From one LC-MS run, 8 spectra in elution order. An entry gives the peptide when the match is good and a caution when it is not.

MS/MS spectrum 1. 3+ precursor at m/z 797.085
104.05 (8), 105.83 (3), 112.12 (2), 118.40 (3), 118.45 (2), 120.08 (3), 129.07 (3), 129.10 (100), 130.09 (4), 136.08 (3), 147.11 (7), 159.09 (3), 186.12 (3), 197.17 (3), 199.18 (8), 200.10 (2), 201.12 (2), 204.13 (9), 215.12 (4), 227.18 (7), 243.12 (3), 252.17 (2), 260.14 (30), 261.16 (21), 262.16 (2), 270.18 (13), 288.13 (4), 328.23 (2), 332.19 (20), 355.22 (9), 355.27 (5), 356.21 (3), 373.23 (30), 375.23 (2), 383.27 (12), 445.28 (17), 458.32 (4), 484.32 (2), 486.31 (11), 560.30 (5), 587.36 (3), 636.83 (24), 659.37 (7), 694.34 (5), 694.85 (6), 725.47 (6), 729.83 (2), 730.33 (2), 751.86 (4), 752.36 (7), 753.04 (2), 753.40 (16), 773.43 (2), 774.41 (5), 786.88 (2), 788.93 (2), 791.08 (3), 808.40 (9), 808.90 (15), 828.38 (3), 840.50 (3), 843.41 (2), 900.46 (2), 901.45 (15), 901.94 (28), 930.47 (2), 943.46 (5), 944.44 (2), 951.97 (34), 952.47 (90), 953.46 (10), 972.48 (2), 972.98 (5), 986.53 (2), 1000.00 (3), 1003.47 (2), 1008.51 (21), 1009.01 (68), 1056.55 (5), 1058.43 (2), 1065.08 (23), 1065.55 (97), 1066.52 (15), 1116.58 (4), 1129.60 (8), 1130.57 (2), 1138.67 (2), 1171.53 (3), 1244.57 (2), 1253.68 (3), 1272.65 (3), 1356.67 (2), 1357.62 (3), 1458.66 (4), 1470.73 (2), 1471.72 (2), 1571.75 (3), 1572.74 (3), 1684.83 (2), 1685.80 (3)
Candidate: MKLITWLDDLRNDDVDIAGGK selected as M+1 0.99
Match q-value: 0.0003
Peak assignments:
| m/z | ion |
|---|---|
| 147.11 | y1 +K |
| 204.13 | y2 +G |
| 261.16 | y3 +G |
| 332.19 | y4 +A |
| 445.28 | y5 +I |
| 560.30 | y6 +D |
| 659.37 | y7 +V |
| 1003.47 | y10 +NDD |
| 1272.65 | y12 +LR |
| 636.83 | y12++ |
| 694.34 | y13++ +D |
| 751.86 | y14++ +D |
| 808.40 | y15++ +L |
| 901.45 | y16++ +W |
| 951.97 | y17++ +T |
| 1008.51 | y18++ +I |
| 260.14 | b2 +MK |
| 373.23 | b3 +L |
| 486.31 | b4 +I |
| 587.36 | b5 +T |
| 773.43 | b6 +W |
| 1116.58 | b9 +LDD |
| 972.48 | b16++ |
| 129.10 | y1-H2O |
| 130.09 | y1-NH3 |
| 186.12 | y2-H2O |
| 943.46 | y17-NH3++ |
| 1000.00 | y18-NH3++ |
| 243.12 | b2-NH3 |
| 355.22 | b3-H2O |
| 458.32 | a4 |
| 791.08 | parent-NH3+++ |
| 328.23 | internal LIT |
| 355.27 | internal KLI |
| 104.05 | imm. M |
| 159.09 | imm. W |
| 694.85 | y13++ isotope |
| 752.36 | y14++ isotope |
| 808.90 | y15++ isotope |
| 901.94 | y16++ isotope |
| 952.47 | y17++ isotope |
| 972.98 | b16++ isotope |
| 1009.01 | y18++ isotope |

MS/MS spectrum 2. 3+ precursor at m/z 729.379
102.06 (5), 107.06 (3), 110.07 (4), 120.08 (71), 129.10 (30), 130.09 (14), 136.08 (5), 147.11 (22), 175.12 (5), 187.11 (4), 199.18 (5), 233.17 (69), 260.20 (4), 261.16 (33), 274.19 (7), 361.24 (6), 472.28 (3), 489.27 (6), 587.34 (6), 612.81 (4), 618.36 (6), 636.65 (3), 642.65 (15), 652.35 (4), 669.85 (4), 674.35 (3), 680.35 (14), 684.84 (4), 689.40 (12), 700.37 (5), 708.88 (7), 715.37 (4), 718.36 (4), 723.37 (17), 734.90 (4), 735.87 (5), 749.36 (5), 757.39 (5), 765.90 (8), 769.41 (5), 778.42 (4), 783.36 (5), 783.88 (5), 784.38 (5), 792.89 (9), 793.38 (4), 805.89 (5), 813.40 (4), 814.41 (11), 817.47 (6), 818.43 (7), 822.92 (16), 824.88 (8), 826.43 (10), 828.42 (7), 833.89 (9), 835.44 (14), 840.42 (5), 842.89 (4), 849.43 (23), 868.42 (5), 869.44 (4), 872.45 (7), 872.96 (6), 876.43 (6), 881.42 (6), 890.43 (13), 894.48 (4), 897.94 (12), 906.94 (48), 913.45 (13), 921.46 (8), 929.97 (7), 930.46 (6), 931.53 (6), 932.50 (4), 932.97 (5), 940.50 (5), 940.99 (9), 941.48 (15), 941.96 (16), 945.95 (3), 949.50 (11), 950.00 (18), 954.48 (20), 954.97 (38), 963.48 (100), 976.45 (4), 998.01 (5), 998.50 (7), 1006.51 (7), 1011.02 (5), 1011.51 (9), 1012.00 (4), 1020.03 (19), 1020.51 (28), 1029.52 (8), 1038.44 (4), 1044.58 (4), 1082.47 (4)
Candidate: FLIDINKLFPEEQAETLK with a potassium ion in place of a proton (+37.956 Da) (unlocalised) 0.45 / FLIDINKLFPEEQAETIK with a potassium ion in place of a proton (+37.956 Da) (unlocalised) 0.45
These differ only by I and L, which have the same mass.
Peak assignments (first sequence):
| m/z | ion |
|---|---|
| 147.11 | y1 +K |
| 260.20 | y2 +L |
| 361.24 | y3 +T |
| 818.43 | y7 |
| 1082.47 | y9 +PE[Cation:K] |
| 735.87 | y12++ +KLF |
| 792.89 | y13++ +N |
| 849.43 | y14++ +I |
| 906.94 | y15++ +D |
| 963.48 | y16++ +I |
| 1020.03 | y17++ +L |
| 680.35 | y17+++ |
| 261.16 | b2 +FL |
| 489.27 | b4 +ID |
| 684.84 | b11++ |
| 749.36 | b12++ +E |
| 813.40 | b13++ +Q |
| 913.45 | b15++ +AE |
| 1020.51 | b17++ +TL |
| 129.10 | y1-H2O |
| 130.09 | y1-NH3 |
| 472.28 | y4-H2O |
| 783.88 | y13-H2O++ |
| 784.38 | y13-NH3++ |
| 897.94 | y15-H2O++ |
| 954.48 | y16-H2O++ |
| 1011.02 | y17-H2O++ |
| 840.42 | b14-NH3++ |
| 954.97 | b16-H2O++ |
| 1011.51 | b17-H2O++ |
| 1012.00 | b17-NH3++ |
| 233.17 | a2 |
| 723.37 | parent-H2O+++ |
| 102.06 | imm. E |
| 120.08 | imm. F |

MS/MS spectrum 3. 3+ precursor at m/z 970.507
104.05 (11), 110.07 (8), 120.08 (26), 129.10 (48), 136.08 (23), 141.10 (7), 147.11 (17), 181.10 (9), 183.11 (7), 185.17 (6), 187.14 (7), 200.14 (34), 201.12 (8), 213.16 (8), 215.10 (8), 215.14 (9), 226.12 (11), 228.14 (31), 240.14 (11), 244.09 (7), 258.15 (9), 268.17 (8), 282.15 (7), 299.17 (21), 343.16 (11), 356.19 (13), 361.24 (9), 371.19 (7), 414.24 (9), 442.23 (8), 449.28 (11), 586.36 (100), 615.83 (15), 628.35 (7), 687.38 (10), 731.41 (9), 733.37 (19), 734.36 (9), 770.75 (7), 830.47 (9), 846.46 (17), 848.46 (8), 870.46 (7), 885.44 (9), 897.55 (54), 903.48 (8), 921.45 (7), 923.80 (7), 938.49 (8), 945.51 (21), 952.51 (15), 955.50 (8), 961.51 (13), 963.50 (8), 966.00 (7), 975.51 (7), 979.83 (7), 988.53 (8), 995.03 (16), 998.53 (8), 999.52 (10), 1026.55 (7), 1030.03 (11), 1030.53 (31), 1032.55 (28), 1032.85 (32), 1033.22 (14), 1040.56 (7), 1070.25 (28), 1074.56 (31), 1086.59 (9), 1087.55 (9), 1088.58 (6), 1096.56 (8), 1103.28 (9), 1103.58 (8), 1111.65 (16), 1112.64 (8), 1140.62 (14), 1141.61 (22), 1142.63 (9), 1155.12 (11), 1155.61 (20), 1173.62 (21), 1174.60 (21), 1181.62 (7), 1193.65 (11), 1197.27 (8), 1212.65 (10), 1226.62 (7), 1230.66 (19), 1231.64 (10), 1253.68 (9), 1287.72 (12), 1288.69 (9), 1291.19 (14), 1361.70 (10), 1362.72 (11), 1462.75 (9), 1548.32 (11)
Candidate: ARNIYDIVEVGMMEFNEPTIPQTIK selected as M+1 0.75 / ARNIYDIVEVGMMEFN[Deamidated]EPTIPQTIK 0.15
A deamidated peptide is hard to tell from a heavier isotope of the unmodified one.
Peak assignments (first sequence):
| m/z | ion |
|---|---|
| 147.11 | y1 +K |
| 361.24 | y3 +TI |
| 586.36 | y5 +PQ |
| 897.55 | y8 +PTI |
| 449.28 | y8++ |
| 1140.62 | y10 +NE |
| 1287.72 | y11 +F |
| 1088.58 | y19++ |
| 228.14 | b4++ |
| 733.37 | b6 +YD |
| 846.46 | b7 +I |
| 945.51 | b8 +V |
| 1074.56 | b9 +E |
| 1173.62 | b10 +V |
| 1230.66 | b11 +G |
| 615.83 | b11++ |
| 1361.70 | b12 +M |
| 129.10 | y1-H2O |
| 1155.61 | b10-H2O |
| 1212.65 | b11-H2O |
| 104.05 | imm. M |
| 120.08 | imm. F |
| 136.08 | imm. Y |
| 1362.72 | b12 isotope |

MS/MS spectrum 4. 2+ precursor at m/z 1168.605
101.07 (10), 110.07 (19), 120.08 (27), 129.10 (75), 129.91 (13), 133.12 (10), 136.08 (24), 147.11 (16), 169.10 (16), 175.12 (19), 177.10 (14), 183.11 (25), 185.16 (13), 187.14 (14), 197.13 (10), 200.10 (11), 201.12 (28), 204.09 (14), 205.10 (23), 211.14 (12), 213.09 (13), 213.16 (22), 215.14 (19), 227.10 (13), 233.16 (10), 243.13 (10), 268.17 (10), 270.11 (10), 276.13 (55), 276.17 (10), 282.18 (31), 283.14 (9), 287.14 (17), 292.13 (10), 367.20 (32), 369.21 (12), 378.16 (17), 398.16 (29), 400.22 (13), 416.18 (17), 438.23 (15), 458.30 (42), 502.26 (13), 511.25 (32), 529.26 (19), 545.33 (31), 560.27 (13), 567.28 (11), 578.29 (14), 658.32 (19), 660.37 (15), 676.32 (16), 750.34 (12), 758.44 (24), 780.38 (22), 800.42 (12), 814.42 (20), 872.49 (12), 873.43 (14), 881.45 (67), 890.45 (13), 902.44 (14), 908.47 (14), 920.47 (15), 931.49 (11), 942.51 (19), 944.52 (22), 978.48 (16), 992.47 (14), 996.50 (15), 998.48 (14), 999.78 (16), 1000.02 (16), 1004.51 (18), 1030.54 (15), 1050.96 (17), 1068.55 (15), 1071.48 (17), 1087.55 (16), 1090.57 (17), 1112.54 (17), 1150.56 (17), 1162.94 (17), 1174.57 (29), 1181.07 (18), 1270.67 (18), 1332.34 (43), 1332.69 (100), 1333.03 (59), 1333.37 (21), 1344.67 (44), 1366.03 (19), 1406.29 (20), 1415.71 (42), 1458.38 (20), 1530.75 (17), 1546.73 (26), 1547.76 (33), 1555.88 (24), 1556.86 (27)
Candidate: ETGQLFLMAGIDDWGGVSPLTK selected as M+1 0.90
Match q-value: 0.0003
Peak assignments:
| m/z | ion |
|---|---|
| 147.11 | y1 +K |
| 458.30 | y4 +PLT |
| 545.33 | y5 +S |
| 758.44 | y8 +GGV |
| 944.52 | y9 +W |
| 1174.57 | y11 +DD |
| 1344.67 | y13 +GI |
| 1415.71 | y14 +A |
| 1546.73 | y15 +M |
| 416.18 | b4 |
| 529.26 | b5 +L |
| 676.32 | b6 +F |
| 920.47 | b8 +LM |
| 129.10 | y1-H2O |
| 213.09 | b2-H2O |
| 270.11 | b3-H2O |
| 398.16 | b4-H2O |
| 511.25 | b5-H2O |
| 658.32 | b6-H2O |
| 902.44 | b8-H2O |
| 287.14 | internal TGQ |
| 400.22 | internal TGQL |
| 101.07 | imm. Q |
| 120.08 | imm. F |

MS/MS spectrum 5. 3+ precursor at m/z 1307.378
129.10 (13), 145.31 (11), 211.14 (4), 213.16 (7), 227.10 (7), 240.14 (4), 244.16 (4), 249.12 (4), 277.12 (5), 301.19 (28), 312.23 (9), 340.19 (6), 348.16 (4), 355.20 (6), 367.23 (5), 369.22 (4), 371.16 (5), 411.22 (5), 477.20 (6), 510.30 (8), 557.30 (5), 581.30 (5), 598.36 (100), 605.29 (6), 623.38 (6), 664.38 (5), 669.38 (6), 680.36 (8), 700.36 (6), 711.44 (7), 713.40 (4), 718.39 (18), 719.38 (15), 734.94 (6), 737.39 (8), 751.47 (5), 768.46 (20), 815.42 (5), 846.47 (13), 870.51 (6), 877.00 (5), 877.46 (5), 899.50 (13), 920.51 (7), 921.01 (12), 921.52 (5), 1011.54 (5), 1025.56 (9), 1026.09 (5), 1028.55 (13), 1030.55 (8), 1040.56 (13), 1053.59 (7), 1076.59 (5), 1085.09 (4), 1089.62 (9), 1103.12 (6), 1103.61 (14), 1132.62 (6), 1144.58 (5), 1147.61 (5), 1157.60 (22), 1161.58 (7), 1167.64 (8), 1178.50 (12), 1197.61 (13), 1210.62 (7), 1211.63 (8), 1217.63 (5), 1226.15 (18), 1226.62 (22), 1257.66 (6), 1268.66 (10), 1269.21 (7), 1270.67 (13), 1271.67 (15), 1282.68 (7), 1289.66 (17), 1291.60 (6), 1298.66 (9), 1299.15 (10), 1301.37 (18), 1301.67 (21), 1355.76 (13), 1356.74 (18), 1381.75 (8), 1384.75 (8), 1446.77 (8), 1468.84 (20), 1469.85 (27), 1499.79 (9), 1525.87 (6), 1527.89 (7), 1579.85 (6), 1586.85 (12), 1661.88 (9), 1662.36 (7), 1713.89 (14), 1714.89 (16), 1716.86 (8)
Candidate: EFAEKIKPEIAVIGPESPLGVGASDLLEEMGIPTVGPK selected as M+2 0.99
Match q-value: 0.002
Peak assignments:
| m/z | ion |
|---|---|
| 244.16 | y2 +PK |
| 301.19 | y3 +G |
| 598.36 | y6 +PTV |
| 711.44 | y7 +I |
| 768.46 | y8 +G |
| 899.50 | y9 +M |
| 1028.55 | y10 +E |
| 1157.60 | y11 +E |
| 1270.67 | y12 +L |
| 1713.89 | y17 |
| 1040.56 | y21++ |
| 277.12 | b2 +EF |
| 348.16 | b3 +A |
| 477.20 | b4 +E |
| 605.29 | b5 +K |
| 718.39 | b6 +I |
| 846.47 | b7 +K |
| 1355.76 | b12 |
| 1468.84 | b13 +I |
| 734.94 | b13++ |
| 1525.87 | b14 +G |
| 1053.59 | b20++ |
| 1103.12 | b21++ +V |
| 129.10 | y1-H2O |
| 700.36 | b6-H2O |
| 1167.64 | b10-H2O |
| 669.38 | b12-H2O++ |
| 249.12 | a2 |
| 340.19 | internal PEI |
| 355.20 | internal KPE |
| 367.23 | internal VIGP |
| 369.22 | internal GIPT |
| 371.16 | internal GPES |
| 510.30 | internal PEIAV |
| 581.30 | internal PESPLG |
| 623.38 | internal PEIAVI |
| 1103.61 | b21++ isotope |
| 1271.67 | y12 isotope |
| 1469.85 | b13 isotope |
| 1714.89 | y17 isotope |

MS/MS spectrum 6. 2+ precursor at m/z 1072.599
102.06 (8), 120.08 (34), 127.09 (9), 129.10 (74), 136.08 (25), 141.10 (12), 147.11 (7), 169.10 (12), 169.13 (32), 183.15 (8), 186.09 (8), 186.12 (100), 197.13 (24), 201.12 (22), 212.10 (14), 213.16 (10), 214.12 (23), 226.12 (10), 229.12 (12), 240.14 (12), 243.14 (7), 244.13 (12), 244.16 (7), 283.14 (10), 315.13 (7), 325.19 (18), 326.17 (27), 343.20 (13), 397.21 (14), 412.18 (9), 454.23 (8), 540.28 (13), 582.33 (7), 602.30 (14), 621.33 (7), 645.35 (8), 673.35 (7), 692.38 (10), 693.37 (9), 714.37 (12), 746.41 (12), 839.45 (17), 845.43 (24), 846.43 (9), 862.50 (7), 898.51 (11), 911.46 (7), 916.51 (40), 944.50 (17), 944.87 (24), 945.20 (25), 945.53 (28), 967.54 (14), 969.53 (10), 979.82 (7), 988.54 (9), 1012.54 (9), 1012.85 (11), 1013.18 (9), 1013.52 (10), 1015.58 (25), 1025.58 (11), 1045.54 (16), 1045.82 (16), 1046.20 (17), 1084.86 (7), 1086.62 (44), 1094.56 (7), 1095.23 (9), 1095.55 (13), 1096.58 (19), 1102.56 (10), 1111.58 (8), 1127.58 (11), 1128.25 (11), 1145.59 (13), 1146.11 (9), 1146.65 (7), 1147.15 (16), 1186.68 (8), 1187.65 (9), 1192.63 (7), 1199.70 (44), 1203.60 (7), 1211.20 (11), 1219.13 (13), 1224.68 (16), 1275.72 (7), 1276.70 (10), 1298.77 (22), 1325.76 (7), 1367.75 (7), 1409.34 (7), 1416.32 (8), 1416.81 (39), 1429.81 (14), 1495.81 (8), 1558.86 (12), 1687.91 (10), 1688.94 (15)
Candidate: GVSVIEEMVLAVAVTSGEKPK selected as M+1 0.60 / GVSVIEEMVLAVAVTTGDKPK selected as M+1 0.40
Another sequence also explains some of the peaks.
Peak assignments (first sequence):
| m/z | ion |
|---|---|
| 147.11 | y1 +K |
| 244.16 | y2 +P |
| 645.35 | y6 |
| 746.41 | y7 +T |
| 916.51 | y9 +AV |
| 1015.58 | y10 +V |
| 1086.62 | y11 +A |
| 1199.70 | y12 +L |
| 1298.77 | y13 +V |
| 1429.81 | y14 +M |
| 1558.86 | y15 +E |
| 1687.91 | y16 +E |
| 244.13 | b3 +GVS |
| 343.20 | b4 +V |
| 714.37 | b7 +IEE |
| 898.51 | y9-H2O |
| 226.12 | b3-H2O |
| 325.19 | b4-H2O |
| 129.10 | a2 |
| 102.06 | imm. E |

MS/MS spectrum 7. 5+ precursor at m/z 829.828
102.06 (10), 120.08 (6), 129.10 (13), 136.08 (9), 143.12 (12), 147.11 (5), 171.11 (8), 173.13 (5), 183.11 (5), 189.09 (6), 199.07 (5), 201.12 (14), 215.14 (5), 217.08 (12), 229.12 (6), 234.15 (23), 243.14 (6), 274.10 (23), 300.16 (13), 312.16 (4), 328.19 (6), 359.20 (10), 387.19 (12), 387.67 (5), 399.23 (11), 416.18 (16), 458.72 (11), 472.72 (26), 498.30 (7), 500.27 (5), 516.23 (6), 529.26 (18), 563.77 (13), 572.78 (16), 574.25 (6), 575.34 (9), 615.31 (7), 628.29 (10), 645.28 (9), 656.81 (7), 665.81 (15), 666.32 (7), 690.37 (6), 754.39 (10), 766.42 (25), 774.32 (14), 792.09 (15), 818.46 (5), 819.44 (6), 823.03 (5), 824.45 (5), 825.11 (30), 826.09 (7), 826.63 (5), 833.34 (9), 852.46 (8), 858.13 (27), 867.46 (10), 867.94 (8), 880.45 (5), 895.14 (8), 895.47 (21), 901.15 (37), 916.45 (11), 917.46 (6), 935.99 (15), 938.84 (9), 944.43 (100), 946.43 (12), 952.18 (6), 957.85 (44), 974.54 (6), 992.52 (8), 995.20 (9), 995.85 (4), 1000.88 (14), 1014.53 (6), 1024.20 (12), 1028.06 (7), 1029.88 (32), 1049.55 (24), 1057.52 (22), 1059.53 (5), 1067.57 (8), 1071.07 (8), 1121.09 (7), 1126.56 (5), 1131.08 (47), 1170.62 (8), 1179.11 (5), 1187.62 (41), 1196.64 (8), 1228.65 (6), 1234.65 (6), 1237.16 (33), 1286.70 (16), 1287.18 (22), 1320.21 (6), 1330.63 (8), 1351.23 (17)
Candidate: MAH[Oxidation]AFAEGLLSEGIEVVIYNLHSDERSEIVKDILDSK selected as M+1 0.65 / M[Oxidation]AHAFAEGLLSEGIEVVIYNLHSDERSEIVKDILDSK selected as M+1 0.30
Localization is not certain.
Peak assignments (first sequence):
| m/z | ion |
|---|---|
| 147.11 | y1 +K |
| 234.15 | y2 +S |
| 575.34 | y5 +ILD |
| 690.37 | y6 +D |
| 818.46 | y7 +K |
| 766.42 | y13++ |
| 867.46 | y15++ +SD |
| 935.99 | y16++ +H |
| 992.52 | y17++ +L |
| 1049.55 | y18++ +N |
| 1131.08 | y19++ +Y |
| 754.39 | y19+++ |
| 1187.62 | y20++ +I |
| 792.09 | y20+++ |
| 1237.16 | y21++ +V |
| 825.11 | y21+++ |
| 1286.70 | y22++ +V |
| 858.13 | y22+++ |
| 1351.23 | y23++ +E |
| 901.15 | y23+++ |
| 938.84 | y24+++ +I |
| 957.85 | y25+++ +G |
| 1029.88 | y27+++ +SE |
| 1067.57 | y28+++ +L |
| 574.25 | b5 |
| 645.28 | b6 +A |
| 774.32 | b7 +E |
| 387.67 | b7++ |
| 416.18 | b8++ +G |
| 944.43 | b9 +L |
| 472.72 | b9++ |
| 1057.52 | b10 +L |
| 529.26 | b10++ |
| 572.78 | b11++ +S |
| 1330.63 | b13 +EG |
| 665.81 | b13++ |
| 129.10 | y1-H2O |
| 1179.11 | y20-NH3++ |
| 1228.65 | y21-NH3++ |
| 563.77 | b11-H2O++ |
| 628.29 | b12-H2O++ |
| 656.81 | b13-H2O++ |
| 916.45 | a9 |
| 143.12 | internal GL-CO |
| 171.11 | internal GL |
| 173.13 | internal LS-CO |
| 183.11 | internal LS-H2O |
| 189.09 | internal SE-CO |
| 199.07 | internal SE-H2O |
| 201.12 | internal LS |
| 215.14 | internal IE-CO |
| 217.08 | internal SE |
| 229.12 | internal EV |
| 243.14 | internal IE |
| 274.10 | internal SEG |
| 300.16 | internal EGL |
| 328.19 | internal EVV |
| 387.19 | internal LSEG |
| 399.23 | internal GIEV |
| 102.06 | imm. E |
| 120.08 | imm. F |
| 136.08 | imm. Y |

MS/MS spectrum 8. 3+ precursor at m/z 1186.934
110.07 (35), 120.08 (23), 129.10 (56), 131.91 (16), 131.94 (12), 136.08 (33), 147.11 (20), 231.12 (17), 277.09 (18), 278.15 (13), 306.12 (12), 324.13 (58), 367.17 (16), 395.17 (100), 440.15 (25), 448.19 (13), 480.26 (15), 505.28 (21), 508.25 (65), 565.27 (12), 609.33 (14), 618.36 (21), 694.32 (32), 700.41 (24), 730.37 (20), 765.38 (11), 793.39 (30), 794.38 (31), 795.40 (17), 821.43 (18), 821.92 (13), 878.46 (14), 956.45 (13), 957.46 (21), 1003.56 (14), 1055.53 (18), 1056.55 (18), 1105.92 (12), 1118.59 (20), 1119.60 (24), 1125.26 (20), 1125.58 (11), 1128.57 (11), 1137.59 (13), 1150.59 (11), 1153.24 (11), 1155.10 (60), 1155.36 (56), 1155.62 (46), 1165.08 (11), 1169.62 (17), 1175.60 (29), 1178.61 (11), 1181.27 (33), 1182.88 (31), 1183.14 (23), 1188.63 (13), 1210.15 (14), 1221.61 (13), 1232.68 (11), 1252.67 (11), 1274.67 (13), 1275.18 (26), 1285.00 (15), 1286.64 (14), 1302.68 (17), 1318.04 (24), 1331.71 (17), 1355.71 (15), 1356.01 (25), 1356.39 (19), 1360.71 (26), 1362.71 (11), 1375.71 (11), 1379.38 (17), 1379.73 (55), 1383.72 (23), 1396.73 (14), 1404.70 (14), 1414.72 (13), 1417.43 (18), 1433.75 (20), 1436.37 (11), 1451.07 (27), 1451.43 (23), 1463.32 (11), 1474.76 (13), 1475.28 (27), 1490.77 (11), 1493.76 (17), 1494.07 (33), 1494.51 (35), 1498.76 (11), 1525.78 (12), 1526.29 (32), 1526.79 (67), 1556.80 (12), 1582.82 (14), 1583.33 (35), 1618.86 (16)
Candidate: ADHAIGEVYVETNKLLAENEELEQ[Deamidated]EILNLMK selected as M+2 0.85
Peak assignments:
| m/z | ion |
|---|---|
| 147.11 | y1 +K |
| 278.15 | y2 +M |
| 505.28 | y4 +NL |
| 618.36 | y5 +L |
| 1118.59 | y9 |
| 1360.71 | y11 +EL |
| 324.13 | b3 +ADH |
| 395.17 | b4 +A |
| 508.25 | b5 +I |
| 565.27 | b6 +G |
| 694.32 | b7 +E |
| 793.39 | b8 +V |
| 956.45 | b9 +Y |
| 1055.53 | b10 +V |
| 129.10 | y1-H2O |
| 1178.61 | y20-NH3++ |
| 306.12 | b3-H2O |
| 367.17 | a4 |
| 480.26 | a5 |
| 110.07 | imm. H |
| 136.08 | imm. Y |
| 957.46 | b9 isotope |
| 1119.60 | y9 isotope |

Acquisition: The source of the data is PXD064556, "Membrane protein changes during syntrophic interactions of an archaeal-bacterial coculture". Species in the dataset: Nitratidesulfovibrio vulgaris str. Hildenborough and Methanococcus maripaludis S2. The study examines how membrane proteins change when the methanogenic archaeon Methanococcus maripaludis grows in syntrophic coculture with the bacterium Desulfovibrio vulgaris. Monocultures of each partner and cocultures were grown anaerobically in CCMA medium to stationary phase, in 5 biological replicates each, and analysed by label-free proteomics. Sample details: treatment: monoculture; material: whole cells; medium: CCMA medium, anaerobic, 37 °C; time: stationary phase. The protease used was trypsin. Data were collected with HCD fragmentation on Orbitrap Exploris 480.